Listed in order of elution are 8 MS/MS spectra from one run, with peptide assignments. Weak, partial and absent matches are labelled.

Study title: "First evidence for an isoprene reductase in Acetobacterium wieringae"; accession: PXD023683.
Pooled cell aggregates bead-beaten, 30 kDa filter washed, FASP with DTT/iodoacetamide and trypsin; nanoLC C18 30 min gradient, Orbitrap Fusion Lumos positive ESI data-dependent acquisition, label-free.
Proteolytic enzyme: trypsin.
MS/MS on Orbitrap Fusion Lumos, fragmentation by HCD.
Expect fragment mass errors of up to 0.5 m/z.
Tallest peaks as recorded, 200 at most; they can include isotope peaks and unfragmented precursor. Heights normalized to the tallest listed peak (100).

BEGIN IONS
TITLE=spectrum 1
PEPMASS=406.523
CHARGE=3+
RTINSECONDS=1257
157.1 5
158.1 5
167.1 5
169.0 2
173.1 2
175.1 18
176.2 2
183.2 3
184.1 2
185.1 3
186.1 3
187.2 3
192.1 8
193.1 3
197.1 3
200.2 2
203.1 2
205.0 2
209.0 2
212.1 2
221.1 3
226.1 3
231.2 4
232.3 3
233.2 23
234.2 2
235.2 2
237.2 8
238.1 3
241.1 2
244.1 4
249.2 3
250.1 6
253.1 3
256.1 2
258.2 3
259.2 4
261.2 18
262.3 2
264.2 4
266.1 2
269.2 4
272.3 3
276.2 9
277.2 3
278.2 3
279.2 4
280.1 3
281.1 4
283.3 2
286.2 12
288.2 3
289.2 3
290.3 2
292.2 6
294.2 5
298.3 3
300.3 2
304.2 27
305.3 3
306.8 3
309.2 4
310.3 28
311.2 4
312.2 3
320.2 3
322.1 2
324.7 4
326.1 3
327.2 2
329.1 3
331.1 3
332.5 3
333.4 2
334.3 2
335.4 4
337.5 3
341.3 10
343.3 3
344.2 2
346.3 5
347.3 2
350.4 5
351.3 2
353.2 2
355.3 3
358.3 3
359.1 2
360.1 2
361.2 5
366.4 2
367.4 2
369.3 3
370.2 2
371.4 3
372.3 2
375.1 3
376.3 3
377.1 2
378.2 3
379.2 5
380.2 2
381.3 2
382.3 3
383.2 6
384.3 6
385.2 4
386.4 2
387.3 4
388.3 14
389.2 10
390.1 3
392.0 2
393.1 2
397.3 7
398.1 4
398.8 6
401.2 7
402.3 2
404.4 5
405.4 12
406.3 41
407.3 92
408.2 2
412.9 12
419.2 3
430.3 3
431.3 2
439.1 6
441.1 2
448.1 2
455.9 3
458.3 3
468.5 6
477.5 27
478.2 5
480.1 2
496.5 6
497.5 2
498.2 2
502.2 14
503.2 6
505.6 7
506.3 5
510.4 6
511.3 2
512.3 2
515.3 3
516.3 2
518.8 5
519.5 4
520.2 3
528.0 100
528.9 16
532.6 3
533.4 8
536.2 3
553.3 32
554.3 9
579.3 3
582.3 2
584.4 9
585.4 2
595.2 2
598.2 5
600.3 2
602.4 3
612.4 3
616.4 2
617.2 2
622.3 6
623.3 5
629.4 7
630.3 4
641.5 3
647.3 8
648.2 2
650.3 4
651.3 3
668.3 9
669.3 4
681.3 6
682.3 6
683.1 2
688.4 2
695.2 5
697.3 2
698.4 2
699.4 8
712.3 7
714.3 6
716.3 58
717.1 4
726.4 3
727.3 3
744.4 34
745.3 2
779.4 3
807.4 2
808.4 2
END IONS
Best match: YTERN(+0.98)GGYTR [good, 95%]
Elemental formula: C51H76N16O19
Intensity explained: 19%
Peak annotations: 175.1 y1, 276.2 y2, 412.9 y7++, 477.5 y8++, 528.0 y9++, 553.3 y5, 554.3 y5 isotope, 647.3 b5-H2O, 648.2 b5-H2O isotope, 668.3 y6, 669.3 y6 isotope

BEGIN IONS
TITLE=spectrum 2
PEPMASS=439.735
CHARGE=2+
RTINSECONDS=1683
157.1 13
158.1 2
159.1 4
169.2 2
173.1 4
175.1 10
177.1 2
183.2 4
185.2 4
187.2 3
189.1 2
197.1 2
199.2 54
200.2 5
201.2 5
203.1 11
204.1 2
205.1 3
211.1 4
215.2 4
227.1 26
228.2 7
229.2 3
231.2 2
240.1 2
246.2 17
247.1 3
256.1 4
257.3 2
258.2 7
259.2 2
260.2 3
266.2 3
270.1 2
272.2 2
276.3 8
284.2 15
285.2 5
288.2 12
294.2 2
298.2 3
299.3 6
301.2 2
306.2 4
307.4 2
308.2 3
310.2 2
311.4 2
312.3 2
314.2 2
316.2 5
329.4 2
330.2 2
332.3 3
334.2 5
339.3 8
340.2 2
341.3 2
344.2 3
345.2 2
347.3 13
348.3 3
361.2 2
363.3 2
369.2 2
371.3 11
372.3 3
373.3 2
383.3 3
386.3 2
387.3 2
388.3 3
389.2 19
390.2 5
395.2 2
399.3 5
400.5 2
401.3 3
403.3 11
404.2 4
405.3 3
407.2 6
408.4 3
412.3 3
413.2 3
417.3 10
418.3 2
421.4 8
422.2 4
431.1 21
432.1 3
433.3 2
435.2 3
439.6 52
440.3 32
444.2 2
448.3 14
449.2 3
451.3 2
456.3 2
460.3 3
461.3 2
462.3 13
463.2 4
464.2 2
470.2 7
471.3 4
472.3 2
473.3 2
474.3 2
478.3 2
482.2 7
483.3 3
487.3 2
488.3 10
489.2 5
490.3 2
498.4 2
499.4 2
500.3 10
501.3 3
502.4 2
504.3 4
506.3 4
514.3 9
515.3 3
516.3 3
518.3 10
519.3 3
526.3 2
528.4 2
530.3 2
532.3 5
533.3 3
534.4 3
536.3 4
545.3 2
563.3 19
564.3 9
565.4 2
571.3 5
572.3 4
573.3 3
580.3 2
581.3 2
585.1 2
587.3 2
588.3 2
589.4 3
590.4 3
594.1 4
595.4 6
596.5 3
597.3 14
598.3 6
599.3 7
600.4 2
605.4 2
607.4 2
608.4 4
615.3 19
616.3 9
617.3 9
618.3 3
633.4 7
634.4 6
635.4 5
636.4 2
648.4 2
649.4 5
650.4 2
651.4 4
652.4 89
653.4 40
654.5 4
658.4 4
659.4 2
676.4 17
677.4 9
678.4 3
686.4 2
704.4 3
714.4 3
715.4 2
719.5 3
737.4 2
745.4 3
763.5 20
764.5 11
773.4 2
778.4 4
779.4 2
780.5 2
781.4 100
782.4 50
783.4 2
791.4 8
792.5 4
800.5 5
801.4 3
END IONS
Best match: PEGFTTVK [firm, 99%]
Elemental formula: C40H63N9O13
Intensity explained: 41%
Peak annotations: 199.2 a2, 227.1 b2, 246.2 y2, 256.1 a3, 266.2 b3-H2O, 284.2 b3, 347.3 y3, 403.3 a4, 431.1 precursor-H2O++, 448.3 y4, 449.2 y4 isotope, 514.3 b5-H2O, 515.3 b5-H2O isotope, 595.4 y5, 596.5 y5 isotope, 615.3 b6-H2O, 616.3 b6-H2O isotope, 652.4 y6, 653.4 y6 isotope, 714.4 b7-H2O, 763.5 y7-H2O, 764.5 y7-H2O isotope, 781.4 y7, 782.4 y7 isotope

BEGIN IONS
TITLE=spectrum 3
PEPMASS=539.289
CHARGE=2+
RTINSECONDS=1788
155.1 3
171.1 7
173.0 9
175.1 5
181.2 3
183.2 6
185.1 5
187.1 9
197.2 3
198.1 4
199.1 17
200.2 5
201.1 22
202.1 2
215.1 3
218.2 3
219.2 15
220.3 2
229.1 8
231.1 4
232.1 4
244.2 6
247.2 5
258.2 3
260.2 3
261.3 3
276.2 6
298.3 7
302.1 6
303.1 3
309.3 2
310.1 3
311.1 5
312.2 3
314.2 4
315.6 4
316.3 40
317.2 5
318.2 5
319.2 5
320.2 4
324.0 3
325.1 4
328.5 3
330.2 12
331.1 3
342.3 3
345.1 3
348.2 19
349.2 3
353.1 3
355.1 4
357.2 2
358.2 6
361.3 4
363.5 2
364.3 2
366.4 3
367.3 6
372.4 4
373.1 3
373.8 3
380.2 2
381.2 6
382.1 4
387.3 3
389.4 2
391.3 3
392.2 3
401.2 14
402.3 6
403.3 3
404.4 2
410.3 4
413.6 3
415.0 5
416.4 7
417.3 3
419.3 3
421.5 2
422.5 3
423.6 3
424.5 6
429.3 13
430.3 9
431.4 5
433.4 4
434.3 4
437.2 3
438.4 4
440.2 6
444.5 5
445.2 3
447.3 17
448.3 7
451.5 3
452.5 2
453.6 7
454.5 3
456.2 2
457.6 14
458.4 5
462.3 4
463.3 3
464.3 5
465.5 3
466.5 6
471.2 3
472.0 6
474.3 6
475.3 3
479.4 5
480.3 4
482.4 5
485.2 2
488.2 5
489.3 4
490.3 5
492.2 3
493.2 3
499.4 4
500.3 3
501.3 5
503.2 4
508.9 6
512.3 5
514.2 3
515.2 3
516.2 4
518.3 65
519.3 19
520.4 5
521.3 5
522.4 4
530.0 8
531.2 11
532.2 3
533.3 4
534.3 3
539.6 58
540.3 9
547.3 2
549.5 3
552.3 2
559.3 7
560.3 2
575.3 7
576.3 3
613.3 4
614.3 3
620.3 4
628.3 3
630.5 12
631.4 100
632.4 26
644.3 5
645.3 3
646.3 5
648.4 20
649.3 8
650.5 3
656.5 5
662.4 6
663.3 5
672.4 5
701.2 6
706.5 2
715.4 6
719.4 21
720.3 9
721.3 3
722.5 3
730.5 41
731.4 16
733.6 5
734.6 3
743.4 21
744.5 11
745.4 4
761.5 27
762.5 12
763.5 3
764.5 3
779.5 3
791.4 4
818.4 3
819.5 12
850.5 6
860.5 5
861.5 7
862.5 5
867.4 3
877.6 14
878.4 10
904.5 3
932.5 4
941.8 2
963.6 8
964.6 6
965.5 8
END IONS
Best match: EAFVIAQSGR [firm, 99%]
Elemental formula: C47H76N14O15
Intensity explained: 30%
Peak annotations: 173.0 a2, 175.1 y1, 183.2 b2-H2O, 201.1 b2, 316.3 y6++, 330.2 b3-H2O, 348.2 b3, 429.3 b4-H2O or y4-H2O, 447.3 y4 or b4, 518.3 y5, 519.3 y5 isotope, 631.4 y6, 632.4 y6 isotope, 730.5 y7, 731.4 y7 isotope, 877.6 y8

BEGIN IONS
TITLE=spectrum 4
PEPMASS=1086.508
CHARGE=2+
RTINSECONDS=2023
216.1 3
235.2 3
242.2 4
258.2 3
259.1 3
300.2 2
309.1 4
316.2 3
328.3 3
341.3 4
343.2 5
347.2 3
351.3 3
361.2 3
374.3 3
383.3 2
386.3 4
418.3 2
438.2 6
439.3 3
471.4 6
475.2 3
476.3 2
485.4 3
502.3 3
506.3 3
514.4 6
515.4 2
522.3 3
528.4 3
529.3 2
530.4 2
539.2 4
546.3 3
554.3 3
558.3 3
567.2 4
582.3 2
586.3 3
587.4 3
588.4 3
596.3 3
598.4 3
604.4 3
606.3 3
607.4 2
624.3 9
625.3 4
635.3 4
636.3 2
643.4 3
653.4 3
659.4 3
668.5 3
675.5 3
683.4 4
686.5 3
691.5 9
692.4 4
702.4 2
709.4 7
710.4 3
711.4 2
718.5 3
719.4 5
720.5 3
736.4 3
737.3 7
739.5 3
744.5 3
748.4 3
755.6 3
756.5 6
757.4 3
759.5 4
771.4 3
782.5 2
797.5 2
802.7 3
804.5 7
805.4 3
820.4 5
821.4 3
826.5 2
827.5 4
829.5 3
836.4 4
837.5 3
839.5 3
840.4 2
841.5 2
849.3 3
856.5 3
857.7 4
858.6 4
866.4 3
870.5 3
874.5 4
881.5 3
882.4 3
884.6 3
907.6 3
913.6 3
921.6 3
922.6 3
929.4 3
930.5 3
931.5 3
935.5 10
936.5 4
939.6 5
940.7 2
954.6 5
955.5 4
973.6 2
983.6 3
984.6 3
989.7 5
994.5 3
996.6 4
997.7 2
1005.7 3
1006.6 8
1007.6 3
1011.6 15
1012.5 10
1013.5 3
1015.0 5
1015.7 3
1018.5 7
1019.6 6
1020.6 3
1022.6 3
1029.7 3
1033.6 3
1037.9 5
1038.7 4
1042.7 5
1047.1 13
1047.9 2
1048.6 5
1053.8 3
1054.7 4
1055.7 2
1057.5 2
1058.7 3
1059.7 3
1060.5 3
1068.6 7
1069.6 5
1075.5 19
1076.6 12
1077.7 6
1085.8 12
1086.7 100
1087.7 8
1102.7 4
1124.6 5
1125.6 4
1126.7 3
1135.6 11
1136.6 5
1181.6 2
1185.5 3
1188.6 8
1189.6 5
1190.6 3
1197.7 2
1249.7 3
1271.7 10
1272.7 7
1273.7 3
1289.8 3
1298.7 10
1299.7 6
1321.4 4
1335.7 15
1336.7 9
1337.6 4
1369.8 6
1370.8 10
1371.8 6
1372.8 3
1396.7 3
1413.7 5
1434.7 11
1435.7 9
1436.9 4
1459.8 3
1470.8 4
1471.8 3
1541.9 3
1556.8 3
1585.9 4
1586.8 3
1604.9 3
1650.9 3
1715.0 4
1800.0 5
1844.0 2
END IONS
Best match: VAGTGSNDTAYSIMLSQEAEK [good, 90%]
Elemental formula: C90H146N24O36S
Intensity explained: 14%
Peak annotations: 258.2 y2-H2O, 347.2 y3, 386.3 b5, 476.3 y4, 586.3 y5-H2O, 587.4 b7, 604.4 y5, 691.5 y6, 692.4 y6 isotope, 702.4 b8, 804.5 y7, 805.4 y7 isotope, 874.5 b10, 935.5 y8, 936.5 y8 isotope, 1048.6 y9, 1124.6 b12, 1125.6 b12 isotope, 1135.6 y10, 1136.6 y10 isotope, 1298.7 y11, 1299.7 y11 isotope, 1369.8 y12, 1470.8 y13, 1471.8 y13 isotope, 1585.9 y14, 1586.8 y14 isotope, 1844.0 y17

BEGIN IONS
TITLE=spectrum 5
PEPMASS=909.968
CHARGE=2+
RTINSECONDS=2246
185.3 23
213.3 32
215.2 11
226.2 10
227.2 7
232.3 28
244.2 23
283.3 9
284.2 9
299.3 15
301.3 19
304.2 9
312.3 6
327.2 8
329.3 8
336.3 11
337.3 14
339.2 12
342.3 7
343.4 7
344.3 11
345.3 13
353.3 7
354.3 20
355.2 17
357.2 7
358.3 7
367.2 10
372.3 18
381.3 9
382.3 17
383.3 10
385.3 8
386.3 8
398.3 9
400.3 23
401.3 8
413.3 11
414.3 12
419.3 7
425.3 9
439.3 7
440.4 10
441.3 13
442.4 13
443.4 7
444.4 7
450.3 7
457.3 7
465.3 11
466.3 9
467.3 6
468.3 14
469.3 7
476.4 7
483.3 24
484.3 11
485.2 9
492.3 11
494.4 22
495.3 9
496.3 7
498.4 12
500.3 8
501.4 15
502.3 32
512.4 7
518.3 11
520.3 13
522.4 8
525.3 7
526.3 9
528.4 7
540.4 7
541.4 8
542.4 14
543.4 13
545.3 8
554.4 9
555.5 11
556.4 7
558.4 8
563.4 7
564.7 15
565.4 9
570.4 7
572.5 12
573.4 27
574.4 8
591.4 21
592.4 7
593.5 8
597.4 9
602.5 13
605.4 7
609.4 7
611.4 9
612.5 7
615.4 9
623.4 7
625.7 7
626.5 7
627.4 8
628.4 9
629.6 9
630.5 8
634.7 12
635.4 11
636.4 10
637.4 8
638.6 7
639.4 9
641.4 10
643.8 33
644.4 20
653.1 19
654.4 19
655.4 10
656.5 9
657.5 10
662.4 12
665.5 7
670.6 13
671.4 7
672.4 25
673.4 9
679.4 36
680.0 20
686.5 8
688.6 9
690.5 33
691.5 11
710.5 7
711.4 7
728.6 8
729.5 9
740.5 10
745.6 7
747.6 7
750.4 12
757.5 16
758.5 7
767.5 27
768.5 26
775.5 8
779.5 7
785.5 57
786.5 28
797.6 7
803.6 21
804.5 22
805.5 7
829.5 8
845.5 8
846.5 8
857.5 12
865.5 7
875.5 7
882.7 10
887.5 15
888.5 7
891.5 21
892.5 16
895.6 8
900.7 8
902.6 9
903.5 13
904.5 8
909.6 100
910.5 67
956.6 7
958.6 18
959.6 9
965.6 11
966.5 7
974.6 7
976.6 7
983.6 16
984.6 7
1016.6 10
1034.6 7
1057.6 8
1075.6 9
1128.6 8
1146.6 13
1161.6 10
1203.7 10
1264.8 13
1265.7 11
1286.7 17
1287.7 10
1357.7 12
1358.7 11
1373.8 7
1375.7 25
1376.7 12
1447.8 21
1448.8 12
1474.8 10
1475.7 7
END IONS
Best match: ENGVTGGGLPTYGTAVLVN [firm, 99%]
Elemental formula: C79H127N21O28
Intensity explained: 25%
Peak annotations: 215.2 y2-NH3, 226.2 b2-H2O, 232.3 y2, 244.2 b2, 283.3 b3-H2O, 301.3 b3, 345.3 y3, 372.3 a4, 382.3 b4-H2O, 400.3 b4, 401.3 b4 isotope, 444.4 y4, 483.3 b5-H2O, 498.4 y5-NH3, 501.4 b5, 540.4 b6-H2O, 541.4 b6-NH3, 558.4 b6, 597.4 b7-H2O, 615.4 b7, 644.4 a8, 654.4 b8-H2O, 672.4 b8, 673.4 y7, 767.5 b9-H2O, 785.5 b9, 786.5 b9 isotope, 865.5 b10-NH3, 965.6 b11-H2O, 983.6 b11, 984.6 b11 isotope, 1034.6 y10, 1146.6 b12, 1203.7 b13, 1286.7 b14-H2O, 1357.7 b15-H2O, 1375.7 b15, 1376.7 b15 isotope, 1474.8 b16, 1475.7 b16 isotope

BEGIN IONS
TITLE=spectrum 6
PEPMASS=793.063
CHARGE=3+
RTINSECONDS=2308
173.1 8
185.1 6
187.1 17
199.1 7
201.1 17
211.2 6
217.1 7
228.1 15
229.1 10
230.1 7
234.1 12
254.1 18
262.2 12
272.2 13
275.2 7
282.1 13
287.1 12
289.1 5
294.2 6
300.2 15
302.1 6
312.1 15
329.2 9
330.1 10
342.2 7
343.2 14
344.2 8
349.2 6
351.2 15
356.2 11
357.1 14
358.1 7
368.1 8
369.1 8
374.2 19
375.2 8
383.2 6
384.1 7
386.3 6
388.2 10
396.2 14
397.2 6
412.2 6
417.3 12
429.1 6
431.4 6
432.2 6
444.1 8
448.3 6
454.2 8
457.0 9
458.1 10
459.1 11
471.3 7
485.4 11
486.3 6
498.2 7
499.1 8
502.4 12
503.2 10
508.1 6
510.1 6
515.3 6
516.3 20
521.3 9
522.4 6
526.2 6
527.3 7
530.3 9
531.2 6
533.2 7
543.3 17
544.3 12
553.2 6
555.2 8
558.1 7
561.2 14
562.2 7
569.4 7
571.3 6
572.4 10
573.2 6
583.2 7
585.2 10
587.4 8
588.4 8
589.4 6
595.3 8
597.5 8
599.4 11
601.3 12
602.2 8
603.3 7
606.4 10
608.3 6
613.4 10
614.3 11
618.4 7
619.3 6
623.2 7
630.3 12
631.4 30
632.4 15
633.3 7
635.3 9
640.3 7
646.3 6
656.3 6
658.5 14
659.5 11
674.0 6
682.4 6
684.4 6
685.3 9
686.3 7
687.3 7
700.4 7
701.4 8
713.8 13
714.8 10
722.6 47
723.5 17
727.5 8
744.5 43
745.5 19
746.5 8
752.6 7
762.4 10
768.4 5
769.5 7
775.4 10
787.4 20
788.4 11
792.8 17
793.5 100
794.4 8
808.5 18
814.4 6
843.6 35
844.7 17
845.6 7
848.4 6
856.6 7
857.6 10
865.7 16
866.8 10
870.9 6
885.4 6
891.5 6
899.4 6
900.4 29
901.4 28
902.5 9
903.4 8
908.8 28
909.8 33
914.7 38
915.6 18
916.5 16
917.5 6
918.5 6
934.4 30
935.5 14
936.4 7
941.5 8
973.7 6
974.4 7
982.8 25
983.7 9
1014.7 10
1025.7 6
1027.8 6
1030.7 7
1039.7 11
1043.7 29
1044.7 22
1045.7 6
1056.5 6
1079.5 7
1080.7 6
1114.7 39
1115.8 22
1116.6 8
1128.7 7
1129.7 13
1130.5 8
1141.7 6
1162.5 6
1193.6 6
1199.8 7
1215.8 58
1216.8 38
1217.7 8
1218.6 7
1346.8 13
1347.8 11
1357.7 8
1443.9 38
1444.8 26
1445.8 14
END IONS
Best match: EGINFSNGN(+0.98)PMTAEAVIENLKK [fair, 65%]; EGINFSN(+0.98)GNPMTAEAVIENLKK [speculative, 25%]
Positional isomers that this scan does not fully resolve.
Peak annotations, taking the likeliest candidate: 187.1 b2, 272.2 a3, 300.2 b3, 396.2 b4-H2O, 502.4 y4, 543.3 b5-H2O, 613.4 y5-H2O, 630.3 b6-H2O, 631.4 y5, 674.0 y12++, 722.6 y13++, 744.5 y6, 745.5 y6 isotope, 762.4 b7, 787.4 precursor-H2O+++, 808.5 y15++, 843.6 y7, 844.7 y7 isotope, 865.7 y16++, 908.8 y17++, 914.7 y8, 915.6 y8 isotope, 934.4 b9, 935.5 b9 isotope, 982.8 y18++, 1025.7 y9-H2O, 1039.7 y19++, 1043.7 y9, 1044.7 y9 isotope, 1114.7 y10, 1115.8 y10 isotope, 1162.5 b11, 1215.8 y11, 1216.8 y11 isotope, 1346.8 y12, 1347.8 y12 isotope, 1443.9 y13, 1444.8 y13 isotope

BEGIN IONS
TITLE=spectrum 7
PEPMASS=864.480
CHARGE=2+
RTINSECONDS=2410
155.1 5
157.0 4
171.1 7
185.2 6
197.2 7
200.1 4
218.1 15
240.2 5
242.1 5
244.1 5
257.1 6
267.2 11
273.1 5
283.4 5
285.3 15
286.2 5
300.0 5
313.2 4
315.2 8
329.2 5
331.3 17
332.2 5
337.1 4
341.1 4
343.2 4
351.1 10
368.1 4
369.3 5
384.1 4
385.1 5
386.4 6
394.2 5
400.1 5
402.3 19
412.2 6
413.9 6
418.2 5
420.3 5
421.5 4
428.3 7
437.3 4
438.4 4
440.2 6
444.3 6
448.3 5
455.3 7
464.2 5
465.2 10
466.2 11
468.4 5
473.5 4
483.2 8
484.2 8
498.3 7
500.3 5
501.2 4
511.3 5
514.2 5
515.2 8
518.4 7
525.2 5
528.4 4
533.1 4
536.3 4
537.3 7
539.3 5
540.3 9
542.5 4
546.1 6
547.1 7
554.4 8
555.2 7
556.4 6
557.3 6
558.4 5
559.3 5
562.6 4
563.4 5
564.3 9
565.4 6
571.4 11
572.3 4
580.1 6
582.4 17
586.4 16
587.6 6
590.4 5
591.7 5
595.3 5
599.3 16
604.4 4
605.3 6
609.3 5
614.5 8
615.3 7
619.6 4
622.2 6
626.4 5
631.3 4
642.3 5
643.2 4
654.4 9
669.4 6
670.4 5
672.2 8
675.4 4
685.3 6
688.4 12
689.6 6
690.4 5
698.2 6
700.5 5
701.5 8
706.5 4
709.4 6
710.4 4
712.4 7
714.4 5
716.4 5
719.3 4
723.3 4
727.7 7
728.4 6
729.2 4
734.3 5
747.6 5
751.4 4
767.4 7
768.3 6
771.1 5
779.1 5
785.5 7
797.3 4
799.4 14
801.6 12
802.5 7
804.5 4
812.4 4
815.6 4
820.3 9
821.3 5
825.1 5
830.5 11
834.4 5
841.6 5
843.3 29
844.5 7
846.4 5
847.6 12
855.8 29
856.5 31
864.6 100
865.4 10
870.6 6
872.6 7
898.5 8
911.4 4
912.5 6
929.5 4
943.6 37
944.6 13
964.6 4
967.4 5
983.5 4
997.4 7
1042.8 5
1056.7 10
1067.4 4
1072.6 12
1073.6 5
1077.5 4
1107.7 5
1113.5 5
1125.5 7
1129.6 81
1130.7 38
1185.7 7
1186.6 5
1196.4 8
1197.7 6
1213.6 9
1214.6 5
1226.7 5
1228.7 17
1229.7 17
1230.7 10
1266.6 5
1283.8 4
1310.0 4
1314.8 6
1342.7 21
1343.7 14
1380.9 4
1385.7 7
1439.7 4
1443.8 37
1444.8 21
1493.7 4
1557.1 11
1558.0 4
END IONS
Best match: (+43.01)-KITNVGELEDALALAK [good, 90%]
Elemental formula: C75H130N20O26
Intensity explained: 34%
Peak annotations: 218.1 y2, 267.2 b2-H2O, 285.3 b2, 331.3 y3, 369.3 b3-NH3, 386.4 b3, 402.3 y4, 483.2 b4-NH3, 500.3 b4, 571.4 a5, 582.4 b5-NH3, 586.4 y6, 587.6 y6 isotope, 599.3 b5, 672.2 y13++, 701.5 y7, 767.4 b7-H2O, 785.5 b7, 830.5 y8, 855.8 precursor-H2O++, 898.5 b8, 943.6 y9, 944.6 y9 isotope, 1072.6 y10, 1073.6 y10 isotope, 1129.6 y11, 1130.7 y11 isotope, 1185.7 a11, 1213.6 b11, 1214.6 b11 isotope, 1228.7 y12, 1342.7 y13, 1343.7 y13 isotope, 1443.8 y14, 1444.8 y14 isotope

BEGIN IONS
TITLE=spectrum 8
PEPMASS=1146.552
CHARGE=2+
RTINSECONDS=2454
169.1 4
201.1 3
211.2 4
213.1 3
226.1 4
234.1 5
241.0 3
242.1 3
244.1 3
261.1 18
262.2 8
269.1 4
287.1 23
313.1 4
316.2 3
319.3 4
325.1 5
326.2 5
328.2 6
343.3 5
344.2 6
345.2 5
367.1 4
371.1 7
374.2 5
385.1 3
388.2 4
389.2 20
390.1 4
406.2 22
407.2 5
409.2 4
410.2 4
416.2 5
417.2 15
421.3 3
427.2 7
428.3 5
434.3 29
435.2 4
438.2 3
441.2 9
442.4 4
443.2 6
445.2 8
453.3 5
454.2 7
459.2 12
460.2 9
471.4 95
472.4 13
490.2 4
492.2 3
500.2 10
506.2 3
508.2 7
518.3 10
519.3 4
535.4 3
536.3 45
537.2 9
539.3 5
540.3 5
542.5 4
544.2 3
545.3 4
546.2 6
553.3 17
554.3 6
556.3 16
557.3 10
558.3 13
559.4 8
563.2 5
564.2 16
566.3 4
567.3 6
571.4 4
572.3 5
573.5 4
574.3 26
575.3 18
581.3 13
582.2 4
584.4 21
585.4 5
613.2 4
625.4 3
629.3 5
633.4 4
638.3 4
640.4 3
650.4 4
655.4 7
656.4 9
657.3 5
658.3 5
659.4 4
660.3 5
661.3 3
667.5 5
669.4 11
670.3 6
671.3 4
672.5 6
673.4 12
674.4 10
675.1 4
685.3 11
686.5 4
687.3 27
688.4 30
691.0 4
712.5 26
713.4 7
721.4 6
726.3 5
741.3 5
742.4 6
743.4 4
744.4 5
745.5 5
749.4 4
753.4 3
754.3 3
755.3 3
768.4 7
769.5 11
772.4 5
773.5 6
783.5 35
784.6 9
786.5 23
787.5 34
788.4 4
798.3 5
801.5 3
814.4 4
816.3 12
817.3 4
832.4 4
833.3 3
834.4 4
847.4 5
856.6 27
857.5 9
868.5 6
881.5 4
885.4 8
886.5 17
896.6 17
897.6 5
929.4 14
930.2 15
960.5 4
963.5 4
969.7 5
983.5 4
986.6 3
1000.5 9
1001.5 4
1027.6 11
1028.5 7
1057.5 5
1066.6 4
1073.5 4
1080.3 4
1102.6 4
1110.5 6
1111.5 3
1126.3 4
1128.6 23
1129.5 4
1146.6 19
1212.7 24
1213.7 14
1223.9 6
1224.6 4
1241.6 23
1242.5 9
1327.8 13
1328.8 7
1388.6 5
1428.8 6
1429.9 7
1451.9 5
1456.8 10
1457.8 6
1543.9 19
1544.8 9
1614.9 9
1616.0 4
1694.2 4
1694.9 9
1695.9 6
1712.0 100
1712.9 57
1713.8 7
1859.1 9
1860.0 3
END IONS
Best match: N(+0.98)GNFFPASEDGQMIAGALPINK [fair, 70%]; NGN(+0.98)FFPASEDGQMIAGALPINK [speculative, 25%]
Positional isomers that this scan does not fully resolve.
Peak annotations, taking the likeliest candidate: 261.1 y2, 269.1 b3-H2O, 287.1 b3, 406.2 a4, 416.2 b4-H2O, 417.2 b4-NH3, 434.3 b4, 435.2 b4 isotope, 453.3 y4-H2O, 471.4 y4, 472.4 y4 isotope, 553.3 a5, 563.2 b5-H2O, 564.2 b5-NH3, 581.3 b5, 582.2 b5 isotope, 584.4 y5, 585.4 y5 isotope, 650.4 a6, 660.3 b6-H2O, 712.5 y7, 713.4 y7 isotope, 721.4 a7, 749.4 b7, 783.5 y8, 784.6 y8 isotope, 856.6 y17++, 896.6 y9, 897.6 y9 isotope, 930.2 y18++, 1027.6 y10, 1028.5 y10 isotope, 1212.7 y12, 1213.7 y12 isotope, 1327.8 y13, 1328.8 y13 isotope, 1456.8 y14, 1457.8 y14 isotope, 1543.9 y15, 1544.8 y15 isotope, 1614.9 y16, 1616.0 y16 isotope, 1694.9 y17-NH3, 1695.9 y17-NH3 isotope, 1712.0 y17, 1712.9 y17 isotope, 1859.1 y18, 1860.0 y18 isotope